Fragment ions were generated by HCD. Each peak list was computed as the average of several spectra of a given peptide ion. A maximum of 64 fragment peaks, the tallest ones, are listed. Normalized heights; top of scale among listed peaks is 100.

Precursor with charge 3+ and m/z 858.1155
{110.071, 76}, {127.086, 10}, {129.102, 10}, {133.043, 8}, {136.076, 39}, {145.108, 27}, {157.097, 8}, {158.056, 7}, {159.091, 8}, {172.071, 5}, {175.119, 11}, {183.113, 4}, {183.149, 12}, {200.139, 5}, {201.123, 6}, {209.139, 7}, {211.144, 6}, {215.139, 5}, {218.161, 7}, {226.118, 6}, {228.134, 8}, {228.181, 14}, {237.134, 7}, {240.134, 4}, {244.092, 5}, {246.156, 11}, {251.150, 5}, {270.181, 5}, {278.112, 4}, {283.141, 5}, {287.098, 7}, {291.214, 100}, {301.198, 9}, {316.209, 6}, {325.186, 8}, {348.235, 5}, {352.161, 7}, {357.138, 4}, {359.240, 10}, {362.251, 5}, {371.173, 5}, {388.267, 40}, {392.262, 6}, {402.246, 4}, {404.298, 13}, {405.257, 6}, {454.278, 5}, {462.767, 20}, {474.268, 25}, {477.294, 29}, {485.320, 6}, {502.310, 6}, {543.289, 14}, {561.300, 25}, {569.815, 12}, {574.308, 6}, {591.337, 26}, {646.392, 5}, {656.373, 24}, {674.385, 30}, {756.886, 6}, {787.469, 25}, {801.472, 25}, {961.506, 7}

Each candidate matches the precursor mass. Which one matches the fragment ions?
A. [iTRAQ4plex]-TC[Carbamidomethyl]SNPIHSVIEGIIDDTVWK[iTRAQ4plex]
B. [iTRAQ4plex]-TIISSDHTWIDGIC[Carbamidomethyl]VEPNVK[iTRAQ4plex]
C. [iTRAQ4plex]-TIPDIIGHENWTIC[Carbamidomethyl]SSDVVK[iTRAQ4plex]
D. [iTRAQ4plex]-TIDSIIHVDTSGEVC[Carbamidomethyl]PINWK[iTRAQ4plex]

D = [iTRAQ4plex]-TIDSIIHVDTSGEVC[Carbamidomethyl]PINWK[iTRAQ4plex]. Matched b and y ions stand at 3 for A, 5 for B, 3 for C and 14 for D.

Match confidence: 99%
Labelled peaks:
y(1) 291.214
immonium H 110.071
b(5) 674.385
y(2) 477.294
whole tag 145.108
y(3) 591.337
b(4) 561.300
b(6) 787.469
y(5) 801.472
b(3) 474.268
b(5)-H2O 656.373
b(7)²⁺ 462.767
b(4)-H2O 543.289
b(9)²⁺ 569.815
int(PI-CO) 183.149
b(1) 246.156
b(2) 359.240
int(IN) 228.134
immonium C(cam) 133.043
int(PIN) 325.186
immonium W 159.091
int(HVD) 352.161
int(HV-CO) 209.139
y(6) 961.506
int(HV) 237.134
a(1) 218.161
int(PI) 211.144
b(13)²⁺ 756.886
int(SI) 201.123
y(3)-NH3 574.308
a(5) 646.392
int(C[Carbamidomethyl]PI) 371.173
int(IH) 251.150
int(IN-CO) 200.139
int(SI-H2O) 183.113